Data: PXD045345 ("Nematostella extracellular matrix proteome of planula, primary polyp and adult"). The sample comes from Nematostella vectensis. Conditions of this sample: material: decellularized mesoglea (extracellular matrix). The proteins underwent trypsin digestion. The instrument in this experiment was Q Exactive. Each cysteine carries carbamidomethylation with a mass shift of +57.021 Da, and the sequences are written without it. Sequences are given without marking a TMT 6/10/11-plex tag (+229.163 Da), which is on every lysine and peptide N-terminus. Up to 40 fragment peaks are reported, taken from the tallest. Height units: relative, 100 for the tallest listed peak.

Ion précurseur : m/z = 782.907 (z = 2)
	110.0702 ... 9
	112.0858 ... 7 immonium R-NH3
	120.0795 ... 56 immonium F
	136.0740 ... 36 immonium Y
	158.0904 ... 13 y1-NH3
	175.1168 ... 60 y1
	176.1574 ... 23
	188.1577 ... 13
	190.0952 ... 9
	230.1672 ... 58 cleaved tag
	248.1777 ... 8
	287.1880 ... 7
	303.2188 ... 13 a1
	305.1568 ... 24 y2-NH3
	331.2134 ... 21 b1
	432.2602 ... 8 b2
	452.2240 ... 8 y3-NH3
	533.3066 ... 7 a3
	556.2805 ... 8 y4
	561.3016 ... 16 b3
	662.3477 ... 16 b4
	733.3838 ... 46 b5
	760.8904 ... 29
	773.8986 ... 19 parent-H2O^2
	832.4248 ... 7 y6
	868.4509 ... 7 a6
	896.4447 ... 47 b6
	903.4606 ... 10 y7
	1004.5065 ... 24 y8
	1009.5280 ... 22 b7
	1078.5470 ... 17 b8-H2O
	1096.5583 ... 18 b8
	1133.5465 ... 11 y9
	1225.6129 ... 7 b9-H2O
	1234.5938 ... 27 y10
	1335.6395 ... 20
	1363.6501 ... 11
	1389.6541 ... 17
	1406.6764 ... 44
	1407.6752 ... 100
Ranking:
#1 TTETAYLSFFR (high, 99%)
PTMs: only the fixed ones
Cleavages seen: 9 of 10
Residues whose order the peaks leave open: none